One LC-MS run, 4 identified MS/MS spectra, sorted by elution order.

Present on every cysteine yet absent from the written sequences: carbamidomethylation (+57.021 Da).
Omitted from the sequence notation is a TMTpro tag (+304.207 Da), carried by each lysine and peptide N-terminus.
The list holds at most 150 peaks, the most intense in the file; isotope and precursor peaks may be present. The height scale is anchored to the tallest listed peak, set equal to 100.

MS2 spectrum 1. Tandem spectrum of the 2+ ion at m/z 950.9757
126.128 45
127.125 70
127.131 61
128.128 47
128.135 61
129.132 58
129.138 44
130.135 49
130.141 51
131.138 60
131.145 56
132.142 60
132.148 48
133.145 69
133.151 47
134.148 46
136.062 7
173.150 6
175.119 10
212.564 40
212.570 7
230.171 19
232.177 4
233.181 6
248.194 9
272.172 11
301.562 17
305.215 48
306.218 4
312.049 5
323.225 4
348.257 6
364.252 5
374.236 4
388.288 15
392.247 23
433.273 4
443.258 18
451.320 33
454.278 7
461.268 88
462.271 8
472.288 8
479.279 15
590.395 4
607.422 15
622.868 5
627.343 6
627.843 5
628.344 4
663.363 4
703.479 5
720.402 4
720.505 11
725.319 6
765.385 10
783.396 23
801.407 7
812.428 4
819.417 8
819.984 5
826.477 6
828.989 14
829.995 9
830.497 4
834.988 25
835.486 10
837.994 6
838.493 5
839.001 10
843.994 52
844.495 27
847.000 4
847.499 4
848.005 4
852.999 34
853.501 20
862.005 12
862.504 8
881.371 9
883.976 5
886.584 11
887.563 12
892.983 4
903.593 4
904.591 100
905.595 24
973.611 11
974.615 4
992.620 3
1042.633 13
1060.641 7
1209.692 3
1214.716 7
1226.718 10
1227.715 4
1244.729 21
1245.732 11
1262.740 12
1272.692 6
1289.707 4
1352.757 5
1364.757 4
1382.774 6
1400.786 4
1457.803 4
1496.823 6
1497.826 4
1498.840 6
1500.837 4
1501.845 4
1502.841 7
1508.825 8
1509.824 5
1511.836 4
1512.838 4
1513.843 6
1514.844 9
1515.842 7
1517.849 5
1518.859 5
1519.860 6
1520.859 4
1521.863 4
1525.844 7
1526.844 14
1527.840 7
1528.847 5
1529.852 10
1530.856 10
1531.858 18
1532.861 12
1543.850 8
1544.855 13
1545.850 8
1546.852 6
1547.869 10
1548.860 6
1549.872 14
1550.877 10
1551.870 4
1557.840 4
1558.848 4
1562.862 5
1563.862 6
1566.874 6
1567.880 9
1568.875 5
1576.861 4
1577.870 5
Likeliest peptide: SS[Phospho]PSSS[Phospho]PSLRK
Probability correct: 0.90
Peak assignments:
- reporter, 126.128
- reporter, 127.125
- reporter, 127.131
- reporter, 128.128
- reporter, 128.135
- reporter, 129.132
- reporter, 129.138
- reporter, 130.135
- reporter, 130.141
- reporter, 131.138
- reporter, 131.145
- reporter, 132.142
- reporter, 132.148
- reporter, 133.145
- reporter, 133.151
- reporter, 134.148
- intact tag, 305.215
- intact tag isotope, 306.218
- a_1, 364.252
- b_1, 392.247
- y_1, 451.320
- int. PSLR, 454.278
- b_2-H3PO4, 461.268
- b_2-H3PO4 isotope, 462.271
- y_2-NH3, 590.395
- y_2, 607.422
- y_9-H3PO4(2+), 622.868
- y_3-NH3, 703.479
- y_3, 720.505
- b_4-H2O, 725.319
- y_5-H2O, 886.584
- y_5-NH3, 887.563
- y_5, 904.591
- y_5 isotope, 905.595
- y_6-H3PO4, 973.611
- y_6-H3PO4 isotope, 974.615
- y_7-H3PO4, 1060.641
- y_9-H3PO4, 1244.729
- y_9-H3PO4 isotope, 1245.732

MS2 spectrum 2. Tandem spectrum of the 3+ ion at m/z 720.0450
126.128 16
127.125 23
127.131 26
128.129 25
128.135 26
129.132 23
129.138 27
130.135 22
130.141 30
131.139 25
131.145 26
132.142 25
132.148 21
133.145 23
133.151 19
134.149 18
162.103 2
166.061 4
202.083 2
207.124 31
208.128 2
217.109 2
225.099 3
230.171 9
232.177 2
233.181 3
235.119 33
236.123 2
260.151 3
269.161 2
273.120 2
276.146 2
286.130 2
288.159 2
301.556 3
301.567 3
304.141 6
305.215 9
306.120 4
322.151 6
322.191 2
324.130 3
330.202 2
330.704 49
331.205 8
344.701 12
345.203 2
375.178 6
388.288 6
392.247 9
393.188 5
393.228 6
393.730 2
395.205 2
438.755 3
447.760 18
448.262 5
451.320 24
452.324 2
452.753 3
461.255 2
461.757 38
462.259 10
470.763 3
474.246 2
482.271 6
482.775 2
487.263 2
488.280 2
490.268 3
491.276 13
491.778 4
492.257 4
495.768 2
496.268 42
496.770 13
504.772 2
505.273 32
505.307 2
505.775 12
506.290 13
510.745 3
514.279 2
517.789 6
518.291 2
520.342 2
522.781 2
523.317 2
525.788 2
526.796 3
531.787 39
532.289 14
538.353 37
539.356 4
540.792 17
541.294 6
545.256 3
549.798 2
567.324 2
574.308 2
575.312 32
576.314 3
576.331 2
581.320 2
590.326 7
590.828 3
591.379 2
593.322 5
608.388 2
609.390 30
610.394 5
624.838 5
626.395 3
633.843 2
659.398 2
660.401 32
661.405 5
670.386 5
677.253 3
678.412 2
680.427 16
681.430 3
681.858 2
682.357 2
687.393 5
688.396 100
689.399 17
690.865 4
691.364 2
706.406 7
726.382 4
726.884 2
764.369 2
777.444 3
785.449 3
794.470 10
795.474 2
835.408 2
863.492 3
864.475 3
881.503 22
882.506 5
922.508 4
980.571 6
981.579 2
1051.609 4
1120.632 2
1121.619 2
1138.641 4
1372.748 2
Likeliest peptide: SNS[Phospho]LPHSAVSNAASK
Probability correct: 0.98
Peak assignments:
- reporter, 126.128
- reporter, 127.125
- reporter, 127.131
- reporter, 128.129
- reporter, 128.135
- reporter, 129.132
- reporter, 129.138
- reporter, 130.135
- reporter, 130.141
- reporter, 131.139
- reporter, 131.145
- reporter, 132.142
- reporter, 132.148
- reporter, 133.145
- reporter, 133.151
- reporter, 134.149
- int. SN, 202.083
- int. PH-CO, 207.124
- int. PH-CO isotope, 208.128
- int. HS, 225.099
- int. PH, 235.119
- int. PH isotope, 236.123
- int. SNA, 273.120
- int. PHS-H2O, 304.141
- intact tag, 305.215
- int. PHS, 322.151
- b_1, 392.247
- int. PHSA, 393.188
- int. HSAV, 395.205
- y_1, 451.320
- y_1 isotope, 452.324
- b_6-H3PO4(2+), 461.757
- b_6-H3PO4(2+) isotope, 462.259
- y_7-NH3(2+), 482.271
- y_7-NH3(2+) isotope, 482.775
- b_2-H2O, 488.280
- int. PHSAV, 492.257
- b_7-H3PO4(2+), 505.273
- b_7-H3PO4(2+) isotope, 505.775
- b_2, 506.290
- b_6(2+), 510.745
- y_8-NH3(2+), 517.789
- y_8-NH3(2+) isotope, 518.291
- y_2-H2O, 520.342
- y_2, 538.353
- y_2 isotope, 539.356
- b_8-H3PO4(2+), 540.792
- b_8-H3PO4(2+) isotope, 541.294
- b_7-H2O(2+), 545.256
- b_3-H3PO4, 575.312
- b_3-H3PO4 isotope, 576.314
- b_9-H3PO4(2+), 590.326
- b_9-H3PO4(2+) isotope, 590.828
- y_3-H2O, 591.379
- y_3, 609.390
- y_3 isotope, 610.394
- b_10-H3PO4(2+), 633.843
- y_4, 680.427
- y_4 isotope, 681.430
- b_4-H3PO4, 688.396
- b_4-H3PO4 isotope, 689.399
- b_11-H3PO4(2+), 690.865
- b_11-H3PO4(2+) isotope, 691.364
- b_12-H3PO4(2+), 726.382
- b_12-H3PO4(2+) isotope, 726.884
- y_5-NH3, 777.444
- b_5-H3PO4, 785.449
- y_5, 794.470
- y_5 isotope, 795.474
- y_6-H2O, 863.492
- y_6-NH3, 864.475
- y_6, 881.503
- y_6 isotope, 882.506
- b_6-H3PO4, 922.508
- y_7, 980.571
- y_7 isotope, 981.579
- y_8, 1051.609
- y_9-H2O, 1120.632
- y_9-NH3, 1121.619
- y_9, 1138.641
- y_11, 1372.748

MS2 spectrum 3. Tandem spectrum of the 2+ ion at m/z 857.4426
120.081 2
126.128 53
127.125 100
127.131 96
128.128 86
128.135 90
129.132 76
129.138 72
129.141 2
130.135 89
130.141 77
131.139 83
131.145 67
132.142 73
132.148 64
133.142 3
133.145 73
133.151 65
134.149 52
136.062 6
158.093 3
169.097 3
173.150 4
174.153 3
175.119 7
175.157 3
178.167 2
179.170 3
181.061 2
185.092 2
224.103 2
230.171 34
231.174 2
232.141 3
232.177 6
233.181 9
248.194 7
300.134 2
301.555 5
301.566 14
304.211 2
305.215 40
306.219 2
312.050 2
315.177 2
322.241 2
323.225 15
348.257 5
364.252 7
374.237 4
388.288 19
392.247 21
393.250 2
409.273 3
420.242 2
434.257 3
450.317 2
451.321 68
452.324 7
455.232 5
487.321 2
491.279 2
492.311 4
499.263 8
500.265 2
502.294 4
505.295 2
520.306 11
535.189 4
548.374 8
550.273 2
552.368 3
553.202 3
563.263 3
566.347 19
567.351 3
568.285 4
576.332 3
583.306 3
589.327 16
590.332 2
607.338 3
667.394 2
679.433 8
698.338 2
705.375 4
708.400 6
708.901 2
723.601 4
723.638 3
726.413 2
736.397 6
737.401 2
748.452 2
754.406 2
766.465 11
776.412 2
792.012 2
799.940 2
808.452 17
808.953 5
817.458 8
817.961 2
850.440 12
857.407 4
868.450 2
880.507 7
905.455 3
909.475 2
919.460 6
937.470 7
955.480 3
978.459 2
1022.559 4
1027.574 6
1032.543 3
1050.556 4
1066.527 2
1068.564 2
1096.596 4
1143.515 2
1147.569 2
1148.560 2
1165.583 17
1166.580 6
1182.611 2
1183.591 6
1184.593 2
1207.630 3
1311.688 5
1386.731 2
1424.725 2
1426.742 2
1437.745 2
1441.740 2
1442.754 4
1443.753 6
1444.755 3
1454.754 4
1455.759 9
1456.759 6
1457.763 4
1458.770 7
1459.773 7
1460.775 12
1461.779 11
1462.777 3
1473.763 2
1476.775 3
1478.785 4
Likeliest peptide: SQS[Phospho]FNSIDK
Probability correct: 0.99
Peak assignments:
- F immonium, 120.081
- reporter, 126.128
- reporter, 127.125
- reporter, 127.131
- reporter, 128.128
- reporter, 128.135
- reporter, 129.132
- reporter, 129.138
- reporter, 129.141
- reporter, 130.135
- reporter, 130.141
- reporter, 131.139
- reporter, 131.145
- reporter, 132.142
- reporter, 132.148
- reporter, 133.142
- reporter, 133.145
- reporter, 133.151
- reporter, 134.149
- intact tag, 305.215
- intact tag isotope, 306.219
- a_1, 364.252
- b_1, 392.247
- b_1 isotope, 393.250
- y_1, 451.321
- y_1 isotope, 452.324
- a_2, 492.311
- b_2-H2O, 502.294
- b_2, 520.306
- y_2, 566.347
- y_2 isotope, 567.351
- b_3-H3PO4, 589.327
- b_3-H3PO4 isotope, 590.332
- y_3, 679.433
- b_4-H3PO4, 736.397
- b_4-H3PO4 isotope, 737.401
- y_4-H2O, 748.452
- y_4, 766.465
- precursor-H3PO4(2+), 808.452
- precursor-H3PO4(2+) isotope, 808.953
- b_5-H3PO4, 850.440
- y_5, 880.507
- b_6-H3PO4, 937.470
- y_6, 1027.574
- b_7-H3PO4, 1050.556
- y_7-H3PO4, 1096.596
- b_8-H3PO4, 1165.583
- b_8-H3PO4 isotope, 1166.580

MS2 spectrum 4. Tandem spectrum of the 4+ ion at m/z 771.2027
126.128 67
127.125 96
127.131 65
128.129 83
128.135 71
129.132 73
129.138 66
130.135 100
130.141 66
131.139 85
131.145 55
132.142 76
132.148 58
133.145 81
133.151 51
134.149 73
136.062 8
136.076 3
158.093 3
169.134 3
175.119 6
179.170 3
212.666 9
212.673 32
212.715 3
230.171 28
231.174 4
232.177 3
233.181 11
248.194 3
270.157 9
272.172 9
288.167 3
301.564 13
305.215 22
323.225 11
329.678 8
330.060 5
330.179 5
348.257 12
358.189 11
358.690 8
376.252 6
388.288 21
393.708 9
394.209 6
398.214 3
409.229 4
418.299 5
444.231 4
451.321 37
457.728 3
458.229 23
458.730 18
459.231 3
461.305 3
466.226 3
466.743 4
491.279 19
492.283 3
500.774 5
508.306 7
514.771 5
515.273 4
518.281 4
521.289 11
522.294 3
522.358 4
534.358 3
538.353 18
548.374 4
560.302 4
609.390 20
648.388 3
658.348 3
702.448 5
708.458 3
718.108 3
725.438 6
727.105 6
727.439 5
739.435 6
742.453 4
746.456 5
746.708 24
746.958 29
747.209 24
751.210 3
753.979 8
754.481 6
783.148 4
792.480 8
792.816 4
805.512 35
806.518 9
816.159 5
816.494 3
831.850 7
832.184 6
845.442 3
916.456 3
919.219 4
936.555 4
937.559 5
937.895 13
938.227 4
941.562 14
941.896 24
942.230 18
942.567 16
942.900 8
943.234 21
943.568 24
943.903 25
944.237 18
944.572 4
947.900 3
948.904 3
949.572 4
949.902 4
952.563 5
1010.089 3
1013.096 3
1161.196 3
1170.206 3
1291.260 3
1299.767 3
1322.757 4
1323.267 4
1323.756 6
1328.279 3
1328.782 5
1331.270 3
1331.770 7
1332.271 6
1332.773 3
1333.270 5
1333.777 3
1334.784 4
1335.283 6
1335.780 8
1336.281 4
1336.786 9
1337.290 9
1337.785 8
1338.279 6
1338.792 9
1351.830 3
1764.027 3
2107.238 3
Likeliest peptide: ADS[Phospho]RESLKPATKPVASK
Probability correct: 0.85
Alternative assignments: ADSRES[Phospho]LKPATKPVASK - 0.15
Peak assignments under the best match:
- reporter, 126.128
- reporter, 127.125
- reporter, 127.131
- reporter, 128.129
- reporter, 128.135
- reporter, 129.132
- reporter, 129.138
- reporter, 130.135
- reporter, 130.141
- reporter, 131.139
- reporter, 131.145
- reporter, 132.142
- reporter, 132.148
- reporter, 133.145
- reporter, 133.151
- reporter, 134.149
- intact tag, 305.215
- a_1, 348.257
- b_1, 376.252
- y_1, 451.321
- b_6-H3PO4(2+), 466.743
- b_2, 491.279
- b_2 isotope, 492.283
- y_2, 538.353
- b_3-H3PO4, 560.302
- y_3, 609.390
- int. KPAT, 702.448
- y_4, 708.458
- b_8-H3PO4(2+), 739.435
- precursor-H3PO4(4+), 746.708
- precursor-H3PO4(4+) isotope, 746.958
- precursor-H3PO4(4+) 2nd isotope, 747.209
- y_9(2+), 753.979
- y_9(2+) isotope, 754.481
- y_5, 805.512
- y_5 isotope, 806.518
- b_5-H3PO4, 845.442

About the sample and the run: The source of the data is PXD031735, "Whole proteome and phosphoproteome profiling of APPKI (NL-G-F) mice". Derived from Mus musculus. Brain proteome and phosphoproteome of APP knock-in (NL-G-F) mice were profiled with TMT labelling and compared with wild type controls to understand molecular changes in amyloid pathology. Sample details: material: brain. Protease used: trypsin. The mass spectrometer used was Q Exactive HF, with HCD as the fragmentation method.